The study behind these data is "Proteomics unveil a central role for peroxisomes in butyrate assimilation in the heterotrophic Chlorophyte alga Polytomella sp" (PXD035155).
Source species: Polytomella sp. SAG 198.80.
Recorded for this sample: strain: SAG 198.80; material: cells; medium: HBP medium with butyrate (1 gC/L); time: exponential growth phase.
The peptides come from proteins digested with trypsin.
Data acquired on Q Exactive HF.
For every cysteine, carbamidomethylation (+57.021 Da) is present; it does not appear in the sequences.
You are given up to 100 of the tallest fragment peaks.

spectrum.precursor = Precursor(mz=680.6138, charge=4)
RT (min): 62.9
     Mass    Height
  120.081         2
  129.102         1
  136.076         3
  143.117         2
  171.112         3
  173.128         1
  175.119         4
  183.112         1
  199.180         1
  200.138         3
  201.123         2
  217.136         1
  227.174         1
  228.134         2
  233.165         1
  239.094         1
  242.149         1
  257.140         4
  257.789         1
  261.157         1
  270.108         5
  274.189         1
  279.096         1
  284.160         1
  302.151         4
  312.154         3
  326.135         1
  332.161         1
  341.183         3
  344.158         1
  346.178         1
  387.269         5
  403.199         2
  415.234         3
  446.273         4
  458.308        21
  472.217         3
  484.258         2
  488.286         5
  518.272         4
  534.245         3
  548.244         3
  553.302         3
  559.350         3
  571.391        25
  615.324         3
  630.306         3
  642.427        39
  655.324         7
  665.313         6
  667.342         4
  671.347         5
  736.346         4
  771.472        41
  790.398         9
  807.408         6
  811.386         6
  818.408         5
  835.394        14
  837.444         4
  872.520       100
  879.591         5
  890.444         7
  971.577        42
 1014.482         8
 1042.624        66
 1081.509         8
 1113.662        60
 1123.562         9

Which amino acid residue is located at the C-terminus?
R, that is, arginine.

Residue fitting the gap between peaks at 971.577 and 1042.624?
The spacing of 71.047 matches alanine (A), whose residue mass is 71.037.

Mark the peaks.
175.119 is y1+, 274.189 is y2+, 387.269 is y3+, 458.308 is y4+, 571.391 is y5+, 642.427 is y6+, 771.472 is y7+, 872.520 is y8+, 971.577 is y9+, 1042.624 is y10+, 1113.662 is y11+, 171.112 is b2+, 302.151 is b3+, 415.234 is b4+, 484.258 is b5-H2O+, 835.394 is b8-H2O+, 143.117 is a2+, 173.128 is internal-LS-CO, 183.112 is internal-LS-H2O, 201.123 is internal-LS, 242.149 is internal-VAA, 270.108 is internal-GPD, 312.154 is internal-PDV, 332.161 is internal-MLS, 403.199 is internal-AMLS, 136.076 is imm(Y)

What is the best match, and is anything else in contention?
VAMLSYSTLGSGAGPDVAAVTEAIAIVR
ID confidence: confident

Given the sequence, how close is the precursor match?
0.0 ppm, based on a calculated m/z of 680.6138.

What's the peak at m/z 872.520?
You are looking at y8+ at m/z 872.520, which corresponds to the last 8 residues (TEAIAIVR), charge 1+.

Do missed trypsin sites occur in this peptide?
It has none.

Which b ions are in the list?
b2, b3 and b4.